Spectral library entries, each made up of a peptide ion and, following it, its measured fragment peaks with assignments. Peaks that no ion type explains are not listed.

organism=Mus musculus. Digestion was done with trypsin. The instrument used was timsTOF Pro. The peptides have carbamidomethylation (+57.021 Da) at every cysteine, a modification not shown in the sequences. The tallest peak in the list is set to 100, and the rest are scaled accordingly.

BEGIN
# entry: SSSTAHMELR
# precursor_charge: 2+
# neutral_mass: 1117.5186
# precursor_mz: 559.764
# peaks
288.203 <10> (y(2))
370.175 <9> (y(6)-NH3 2+)
417.245 <12> (y(3))
507.241 <6> (y(9)-H2O 2+)
516.249 <6> (y(9) 2+)
531.260 <14> (y(4)-NH3)
548.284 <75> (y(4))
553.234 <8> (b(6)-H2O)
668.308 <26> (y(5)-NH3)
685.340 <98> (y(5))
756.382 <100> (y(6))
857.418 <42> (y(7))
944.457 <43> (y(8))
1118.522 <38> (prec)
END
Match confidence: 99%